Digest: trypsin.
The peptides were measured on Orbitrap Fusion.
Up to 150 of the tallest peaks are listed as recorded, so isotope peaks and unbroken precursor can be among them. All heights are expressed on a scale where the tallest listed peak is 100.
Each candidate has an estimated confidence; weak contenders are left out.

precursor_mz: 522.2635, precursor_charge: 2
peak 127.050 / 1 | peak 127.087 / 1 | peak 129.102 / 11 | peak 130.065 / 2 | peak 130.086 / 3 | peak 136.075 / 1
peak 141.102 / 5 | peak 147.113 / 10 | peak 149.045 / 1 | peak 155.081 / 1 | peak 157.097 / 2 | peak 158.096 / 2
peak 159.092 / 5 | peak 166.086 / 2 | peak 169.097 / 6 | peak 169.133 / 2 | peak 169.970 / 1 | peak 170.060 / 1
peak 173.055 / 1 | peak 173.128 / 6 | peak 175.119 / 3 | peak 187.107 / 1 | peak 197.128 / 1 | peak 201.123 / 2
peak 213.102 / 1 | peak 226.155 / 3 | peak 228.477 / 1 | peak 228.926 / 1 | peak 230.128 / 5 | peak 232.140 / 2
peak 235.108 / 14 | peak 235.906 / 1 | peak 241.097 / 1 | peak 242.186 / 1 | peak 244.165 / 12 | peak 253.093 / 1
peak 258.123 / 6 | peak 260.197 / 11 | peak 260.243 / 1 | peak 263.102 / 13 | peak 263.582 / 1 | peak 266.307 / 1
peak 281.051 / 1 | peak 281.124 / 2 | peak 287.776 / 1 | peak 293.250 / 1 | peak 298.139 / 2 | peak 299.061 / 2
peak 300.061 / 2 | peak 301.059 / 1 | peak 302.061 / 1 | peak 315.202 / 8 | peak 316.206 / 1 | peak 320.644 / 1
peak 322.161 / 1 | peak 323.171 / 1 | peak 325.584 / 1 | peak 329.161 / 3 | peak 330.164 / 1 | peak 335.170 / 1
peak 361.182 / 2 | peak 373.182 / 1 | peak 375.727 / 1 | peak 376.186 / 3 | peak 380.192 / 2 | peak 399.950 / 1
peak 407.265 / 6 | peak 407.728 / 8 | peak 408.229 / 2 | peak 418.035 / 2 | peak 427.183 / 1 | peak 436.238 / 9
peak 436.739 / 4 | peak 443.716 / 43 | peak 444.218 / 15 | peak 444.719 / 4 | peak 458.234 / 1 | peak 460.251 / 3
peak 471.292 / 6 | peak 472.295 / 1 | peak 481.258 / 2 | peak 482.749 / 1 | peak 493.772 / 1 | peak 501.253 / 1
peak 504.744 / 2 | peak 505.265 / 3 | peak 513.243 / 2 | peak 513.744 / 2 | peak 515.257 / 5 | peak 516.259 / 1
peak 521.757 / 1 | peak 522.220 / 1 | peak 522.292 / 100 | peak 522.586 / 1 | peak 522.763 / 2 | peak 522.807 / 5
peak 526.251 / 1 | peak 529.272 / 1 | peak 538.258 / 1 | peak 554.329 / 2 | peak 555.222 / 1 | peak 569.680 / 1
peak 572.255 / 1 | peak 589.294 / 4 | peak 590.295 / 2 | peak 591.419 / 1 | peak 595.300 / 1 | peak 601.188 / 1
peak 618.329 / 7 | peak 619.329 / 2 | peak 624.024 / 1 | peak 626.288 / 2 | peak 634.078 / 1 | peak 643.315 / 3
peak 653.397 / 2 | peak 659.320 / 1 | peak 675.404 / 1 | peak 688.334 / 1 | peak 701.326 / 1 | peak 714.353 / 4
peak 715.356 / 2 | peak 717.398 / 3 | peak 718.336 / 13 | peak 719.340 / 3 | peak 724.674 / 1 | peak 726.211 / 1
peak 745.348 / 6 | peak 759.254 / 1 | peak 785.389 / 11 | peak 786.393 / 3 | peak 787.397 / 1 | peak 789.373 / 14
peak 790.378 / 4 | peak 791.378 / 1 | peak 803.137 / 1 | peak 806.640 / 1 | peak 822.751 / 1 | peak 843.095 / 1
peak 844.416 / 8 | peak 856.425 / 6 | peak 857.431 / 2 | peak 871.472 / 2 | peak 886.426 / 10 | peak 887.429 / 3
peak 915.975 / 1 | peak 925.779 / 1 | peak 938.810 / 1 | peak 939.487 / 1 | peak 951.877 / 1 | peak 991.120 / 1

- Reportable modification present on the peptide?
  Yes. What should be reported: oxidation on M6.

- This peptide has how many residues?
  It contains 11 residues.

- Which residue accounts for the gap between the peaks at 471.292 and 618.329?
  Gap of 147.037 observed, consistent with residue mass 147.035 for methionine (M) with oxidation.

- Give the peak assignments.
  129.102  y1-H2O
130.086  y1-NH3
147.113  y1
173.055  b2
226.155  y2-H2O
244.165  y2
315.202  y3
316.206  y3 iso1
375.727  y8-CH4SO(2+)
407.728  y8(2+)
408.229  y8(2+) iso1
436.238  y9(2+)
436.739  y9(2+) iso1
471.292  y5
472.295  y5 iso1
554.329  y6-CH4SO
555.222  b6-H2O
618.329  y6
619.329  y6 iso1
653.397  y7-CH4SO
717.398  y7
871.472  y9

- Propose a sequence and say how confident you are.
  GDGPVM(ox)GVAPK
Confidence: 99%

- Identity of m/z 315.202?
  m/z 315.202 is y3: the last 3 residues (APK), charge 1+.

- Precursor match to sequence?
  m/z calculated: 522.2631. Resulting error: +0.7 ppm.

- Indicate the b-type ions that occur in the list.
  b2.

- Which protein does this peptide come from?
  RRM domain-containing protein (CHLRE_03g177200v5, A0A2K3DXG9), residues 95 to 105; it is shared, with other genes numbering 1.